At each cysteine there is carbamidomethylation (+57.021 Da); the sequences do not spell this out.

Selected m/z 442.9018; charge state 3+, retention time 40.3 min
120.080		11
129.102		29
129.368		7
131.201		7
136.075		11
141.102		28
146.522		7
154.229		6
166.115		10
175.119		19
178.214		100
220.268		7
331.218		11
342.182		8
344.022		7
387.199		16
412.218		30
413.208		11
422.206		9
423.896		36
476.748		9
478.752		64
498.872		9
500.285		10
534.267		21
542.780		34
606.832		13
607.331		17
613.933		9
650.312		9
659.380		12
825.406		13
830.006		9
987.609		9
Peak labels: 120.08 (Imm-F) | 136.08 (Imm-Y) | 166.12 (y2++) | 175.12 (y1) | 331.22 (y2) | 413.21 (y6-H2O++) | 422.21 (y6++) | 478.75 (y7++) | 534.27 (y8-NH3++) | 542.78 (y8++) | 825.41 (y6-H2O)
Matches:
- K[GG]QLSYFDRR (0.99)
Modifications: a diglycine remnant of ubiquitin on K1; Calculated mass: 1325.6840 Da; Share of listed intensity explained: 35%; Bonds covered: 5 of 8; Species: Homo sapiens

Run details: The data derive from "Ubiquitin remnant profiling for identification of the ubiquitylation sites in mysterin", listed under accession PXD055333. Material from Homo sapiens was analysed. HEK293T lysates trypsin-digested; K-ε-GG ubiquitin remnant peptides enriched (PTMScan kit); EASY-nLC 1200 C18 120-min gradient; Orbitrap Fusion Lumos DDA, HCD 30%. Conditions of this sample: strain: HEK293T; material: cells; genotype: mysterin RING finger mutant (H4014N) overexpression; extract: K-ε-GG ubiquitin remnant peptide enrichment. Protease for the digest: trypsin. Tandem mass spectra were obtained on Orbitrap Fusion Lumos by means of HCD fragmentation.